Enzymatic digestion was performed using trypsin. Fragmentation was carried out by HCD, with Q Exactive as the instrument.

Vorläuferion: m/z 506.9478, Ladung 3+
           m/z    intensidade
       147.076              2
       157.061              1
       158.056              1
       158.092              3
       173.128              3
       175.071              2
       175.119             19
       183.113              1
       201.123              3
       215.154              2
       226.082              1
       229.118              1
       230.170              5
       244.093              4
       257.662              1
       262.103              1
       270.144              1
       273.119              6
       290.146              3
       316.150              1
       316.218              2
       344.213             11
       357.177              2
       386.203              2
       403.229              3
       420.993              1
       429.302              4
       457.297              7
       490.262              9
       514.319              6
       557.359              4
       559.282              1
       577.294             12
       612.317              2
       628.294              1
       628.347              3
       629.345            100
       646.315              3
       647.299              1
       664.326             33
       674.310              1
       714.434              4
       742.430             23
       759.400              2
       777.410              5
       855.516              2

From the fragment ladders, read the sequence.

Precursor m/z 506.9478, charge 3+, neutral mass 1517.822 Da.

Stepping through the y ions from the C-terminus, beginning from water plus a proton (19.018):
y1 175.119: +156.101 = R
y2 290.146: +115.027 = D
y3 403.229: +113.083 = L/I
y4 490.262: +87.033 = S
y5 577.294: +87.032 = S
y6 664.326: +87.032 = S
y7 777.410: +113.084 = L/I
Final y -> MH+: 741.42 = a gap that this step does not resolve

b series, N-terminal residue first, counted from a proton (1.007):
b1 344.213: +343.206 = N with the terminal +229.16
b2 457.297: +113.084 = L/I
b3 514.319: +57.022 = G
b4 629.345: +115.026 = D
b5 742.430: +113.085 = L/I
b6 855.516: +113.086 = L/I

The matched peptide reads [TMT6plex]-NIGDLLSSSIDR and has a calculated mass of 1517.825 Da. These steps cannot tell L from I.

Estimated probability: 0.99
Labelled peaks: {"629.345": "b4", "664.326": "y6", "742.430": "b5", "175.119": "y1", "577.294": "y5", "344.213": "b1", "490.262": "y4", "457.297": "b2", "273.119": "y2-NH3", "514.319": "b3", "777.410": "y7", "230.170": "whole tag", "714.434": "a5", "244.093": "int SSS-H2O", "429.302": "a2", "646.315": "y6-H2O", "403.229": "y3", "290.146": "y2", "201.123": "int LS", "173.128": "int LS-CO", "158.092": "y1-NH3", "759.400": "y7-H2O", "316.218": "a1", "147.076": "int SS-CO", "386.203": "y3-NH3", "175.071": "int SS", "612.317": "b4-NH3", "855.516": "b6", "262.103": "int SSS", "647.299": "y6-NH3", "183.113": "int LS-H2O", "229.118": "int DL", "316.150": "int SID", "559.282": "y5-H2O", "157.061": "int SS-H2O"}